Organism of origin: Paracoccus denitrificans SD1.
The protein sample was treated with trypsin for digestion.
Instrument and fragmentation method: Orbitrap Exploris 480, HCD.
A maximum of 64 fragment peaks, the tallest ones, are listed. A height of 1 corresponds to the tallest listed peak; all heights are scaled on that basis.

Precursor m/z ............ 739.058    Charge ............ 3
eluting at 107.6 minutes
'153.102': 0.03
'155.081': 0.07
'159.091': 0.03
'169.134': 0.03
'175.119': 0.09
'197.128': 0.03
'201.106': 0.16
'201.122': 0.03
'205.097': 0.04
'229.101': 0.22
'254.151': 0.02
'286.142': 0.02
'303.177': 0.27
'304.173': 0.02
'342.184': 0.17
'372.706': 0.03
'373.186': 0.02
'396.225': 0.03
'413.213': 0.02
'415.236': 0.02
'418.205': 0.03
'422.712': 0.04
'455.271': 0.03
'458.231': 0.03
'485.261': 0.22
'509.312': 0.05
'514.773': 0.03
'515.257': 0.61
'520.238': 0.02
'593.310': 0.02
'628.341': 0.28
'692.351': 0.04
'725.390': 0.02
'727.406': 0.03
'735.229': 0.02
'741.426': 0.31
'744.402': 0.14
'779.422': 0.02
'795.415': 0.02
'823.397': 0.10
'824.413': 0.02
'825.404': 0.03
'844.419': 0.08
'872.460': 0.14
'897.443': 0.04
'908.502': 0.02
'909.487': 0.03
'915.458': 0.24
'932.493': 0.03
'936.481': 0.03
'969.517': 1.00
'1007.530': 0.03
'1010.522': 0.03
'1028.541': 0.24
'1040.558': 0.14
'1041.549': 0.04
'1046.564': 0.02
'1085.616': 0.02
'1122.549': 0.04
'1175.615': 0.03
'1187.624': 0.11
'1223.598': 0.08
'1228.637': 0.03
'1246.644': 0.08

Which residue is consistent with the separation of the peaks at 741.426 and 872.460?
The spacing comes out at 131.034. That corresponds to methionine (M), residue mass 131.040.

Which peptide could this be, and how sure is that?
1. FGVSEPVAGALFAPMLLPDGAR | 0.99

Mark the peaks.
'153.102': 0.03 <?>
'155.081': 0.07 <?>
'159.091': 0.03 <?>
'169.134': 0.03 <internal PV-CO>
'175.119': 0.09 <y1>
'197.128': 0.03 <internal PV>
'201.106': 0.16 <internal PM-CO>
'201.122': 0.03 <?>
'205.097': 0.04 <b2>
'229.101': 0.22 <internal PM>
'254.151': 0.02 <?>
'286.142': 0.02 <?>
'303.177': 0.27 <y3>
'304.173': 0.02 <?>
'342.184': 0.17 <internal PML>
'372.706': 0.03 <?>
'373.186': 0.02 <b4-H2O>
'396.225': 0.03 <internal PVAGA>
'413.213': 0.02 <?>
'415.236': 0.02 <?>
'418.205': 0.03 <y4>
'422.712': 0.04 <?>
'455.271': 0.03 <internal PMLL>
'458.231': 0.03 <?>
'485.261': 0.22 <y9^2>
'509.312': 0.05 <?>
'514.773': 0.03 <?>
'515.257': 0.61 <y5>
'520.238': 0.02 <b5>
'593.310': 0.02 <?>
'628.341': 0.28 <y6>
'692.351': 0.04 <?>
'725.390': 0.02 <?>
'727.406': 0.03 <?>
'735.229': 0.02 <?>
'741.426': 0.31 <y7>
'744.402': 0.14 <?>
'779.422': 0.02 <?>
'795.415': 0.02 <?>
'823.397': 0.10 <?>
'824.413': 0.02 <?>
'825.404': 0.03 <?>
'844.419': 0.08 <b9>
'872.460': 0.14 <y8>
'897.443': 0.04 <b10-H2O>
'908.502': 0.02 <?>
'909.487': 0.03 <?>
'915.458': 0.24 <b10>
'932.493': 0.03 <?>
'936.481': 0.03 <?>
'969.517': 1.00 <y9>
'1007.530': 0.03 <?>
'1010.522': 0.03 <b11-H2O>
'1028.541': 0.24 <b11>
'1040.558': 0.14 <y10>
'1041.549': 0.04 <?>
'1046.564': 0.02 <?>
'1085.616': 0.02 <?>
'1122.549': 0.04 <?>
'1175.615': 0.03 <b12>
'1187.624': 0.11 <y11>
'1223.598': 0.08 <?>
'1228.637': 0.03 <b13-H2O>
'1246.644': 0.08 <b13>
Probably co-isolated: GPVTDALMAAMMLR, charge 2, m/z 738.87; its peaks: b2 155.081, b3 254.151, y7 823.397, y8 936.481, y10 1122.549, y11 1223.598